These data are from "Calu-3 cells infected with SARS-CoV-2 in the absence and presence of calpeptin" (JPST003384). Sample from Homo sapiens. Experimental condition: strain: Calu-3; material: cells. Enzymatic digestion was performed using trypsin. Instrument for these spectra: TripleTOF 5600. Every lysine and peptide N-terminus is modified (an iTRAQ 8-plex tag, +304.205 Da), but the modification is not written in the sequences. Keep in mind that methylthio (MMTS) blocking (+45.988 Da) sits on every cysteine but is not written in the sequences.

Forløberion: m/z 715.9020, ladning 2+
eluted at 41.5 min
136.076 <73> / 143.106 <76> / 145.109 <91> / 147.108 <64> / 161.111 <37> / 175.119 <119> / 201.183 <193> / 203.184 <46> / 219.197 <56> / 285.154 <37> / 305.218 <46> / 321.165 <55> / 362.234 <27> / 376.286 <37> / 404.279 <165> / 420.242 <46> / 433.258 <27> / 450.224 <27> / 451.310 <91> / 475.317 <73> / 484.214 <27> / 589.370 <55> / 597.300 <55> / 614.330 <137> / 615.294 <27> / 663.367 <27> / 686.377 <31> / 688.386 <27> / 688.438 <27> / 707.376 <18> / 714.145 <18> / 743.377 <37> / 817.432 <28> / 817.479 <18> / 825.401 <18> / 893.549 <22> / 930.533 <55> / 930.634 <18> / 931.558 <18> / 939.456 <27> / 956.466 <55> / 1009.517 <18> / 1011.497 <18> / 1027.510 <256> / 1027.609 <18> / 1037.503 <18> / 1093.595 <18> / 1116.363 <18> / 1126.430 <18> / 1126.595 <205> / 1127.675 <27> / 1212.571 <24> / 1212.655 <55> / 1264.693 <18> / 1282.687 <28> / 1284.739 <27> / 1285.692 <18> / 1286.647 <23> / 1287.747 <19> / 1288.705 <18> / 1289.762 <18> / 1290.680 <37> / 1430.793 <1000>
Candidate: VANVELYYR, probability 99%
PTMs: only the fixed ones; Molecular formula: C59[13C]7H103N16[15N]O18; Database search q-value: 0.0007; From protein: Clathrin heavy chain 1 (CLTC, Q00610); Protein's organism: Homo sapiens; Neutral mass: 1429.789 Da
Explained peaks:
136.076 <73> "imm(Y)" / 143.106 <76> "?" / 145.109 <91> "?" / 147.108 <64> "?" / 161.111 <37> "?" / 175.119 <119> "y1" / 201.183 <193> "?" / 203.184 <46> "?" / 219.197 <56> "?" / 285.154 <37> "int ANV" / 305.218 <46> "?" / 321.165 <55> "?" / 362.234 <27> "?" / 376.286 <37> "a1" / 404.279 <165> "b1" / 420.242 <46> "?" / 433.258 <27> "?" / 450.224 <27> "?" / 451.310 <91> "?" / 475.317 <73> "b2" / 484.214 <27> "y3-NH3" / 589.370 <55> "b3" / 597.300 <55> "y4-NH3" / 614.330 <137> "y4" / 615.294 <27> "?" / 663.367 <27> "?" / 686.377 <31> "?" / 688.386 <27> "?" / 688.438 <27> "b4" / 707.376 <18> "prec-NH3++" / 714.145 <18> "?" / 743.377 <37> "y5" / 817.432 <28> "?" / 817.479 <18> "b5" / 825.401 <18> "y6-NH3" / 893.549 <22> "?" / 930.533 <55> "?" / 930.634 <18> "?" / 931.558 <18> "?" / 939.456 <27> "y7-NH3" / 956.466 <55> "y7" / 1009.517 <18> "y8-H2O" / 1011.497 <18> "?" / 1027.510 <256> "y8" / 1027.609 <18> "?" / 1037.503 <18> "?" / 1093.595 <18> "?" / 1116.363 <18> "?" / 1126.430 <18> "?" / 1126.595 <205> "?" / 1127.675 <27> "?" / 1212.571 <24> "?" / 1212.655 <55> "?" / 1264.693 <18> "?" / 1282.687 <28> "?" / 1284.739 <27> "?" / 1285.692 <18> "?" / 1286.647 <23> "?" / 1287.747 <19> "?" / 1288.705 <18> "?" / 1289.762 <18> "?" / 1290.680 <37> "?" / 1430.793 <1000> "prec"